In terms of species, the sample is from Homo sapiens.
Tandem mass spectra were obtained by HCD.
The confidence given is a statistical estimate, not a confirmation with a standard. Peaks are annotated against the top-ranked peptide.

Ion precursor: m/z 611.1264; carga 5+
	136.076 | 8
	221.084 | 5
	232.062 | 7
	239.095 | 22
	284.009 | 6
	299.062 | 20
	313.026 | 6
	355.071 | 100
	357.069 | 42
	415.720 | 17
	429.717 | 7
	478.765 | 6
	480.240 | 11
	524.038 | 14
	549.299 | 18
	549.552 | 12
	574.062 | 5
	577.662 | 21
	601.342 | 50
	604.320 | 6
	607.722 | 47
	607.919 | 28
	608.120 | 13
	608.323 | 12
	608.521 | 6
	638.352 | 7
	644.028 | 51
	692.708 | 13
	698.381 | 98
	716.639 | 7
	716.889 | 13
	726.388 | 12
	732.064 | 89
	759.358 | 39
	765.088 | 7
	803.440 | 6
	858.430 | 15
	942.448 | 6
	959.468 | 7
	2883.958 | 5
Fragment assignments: y15+++ (577.662) | y16+++ (601.342) | y17+++ (644.028) | y18+++ (698.381) | y19+++ (732.064) | y20+++ (765.088) | b7 (759.358) | b8 (858.430) | b8++ (429.717) | b9 (959.468) | b9++ (480.240) | b9-NH3 (942.448) | precursor-NH3^5 (607.722) | imm Y (136.076) | precursor-NH3^5 isotope (607.919) | precursor-NH3^5 2nd isotope (608.120) | precursor-NH3^5 3rd isotope (608.323)
Plausible peptides:
1) GMQRATNVTYQAHHVSRNKRGQVVGTR 0.60
Measured neutral mass: 3050.596 Da